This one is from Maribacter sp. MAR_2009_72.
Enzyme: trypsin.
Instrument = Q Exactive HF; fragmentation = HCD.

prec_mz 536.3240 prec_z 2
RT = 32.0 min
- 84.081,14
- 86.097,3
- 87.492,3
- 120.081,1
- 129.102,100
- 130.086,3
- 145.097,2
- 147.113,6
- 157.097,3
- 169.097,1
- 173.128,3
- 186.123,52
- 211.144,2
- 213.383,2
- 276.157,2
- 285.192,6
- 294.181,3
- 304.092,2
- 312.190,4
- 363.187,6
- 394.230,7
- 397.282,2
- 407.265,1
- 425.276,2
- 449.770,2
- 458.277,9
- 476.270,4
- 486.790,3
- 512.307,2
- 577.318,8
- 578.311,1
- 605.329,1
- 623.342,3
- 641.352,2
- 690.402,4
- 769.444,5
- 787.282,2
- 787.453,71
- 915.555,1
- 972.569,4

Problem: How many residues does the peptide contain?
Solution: 10 residues long.

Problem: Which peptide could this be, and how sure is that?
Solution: VGKPLTLSEK - 99%

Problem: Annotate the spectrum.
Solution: y1 at 147.113 | y2 at 276.157 | y3 at 363.187 | y4 at 476.270 | y5 at 577.318 | y6 at 690.402 | y7 at 787.453 | y7²⁺ at 394.230 | y8 at 915.555 | y8²⁺ at 458.277 | y9 at 972.569 | y9²⁺ at 486.790 | b2 at 157.097 | b3 at 285.192 | y1-NH3 at 130.086 | y7-H2O at 769.444 | a2 at 129.102 | int. GK at 186.123 | int. PL at 211.144 | int. PLT-H2O at 294.181 | int. PLT at 312.190 | int. PLTL at 425.276 | int. PLTLS at 512.307 | int. PLTLSE at 641.352 | K-NH3 immonium at 84.081 | L/I immonium at 86.097

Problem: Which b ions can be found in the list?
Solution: b2 and b3.

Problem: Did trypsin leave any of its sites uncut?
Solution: Zero missed sites.

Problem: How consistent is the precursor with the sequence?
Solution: Computed m/z 536.3241, giving -0.1 ppm error.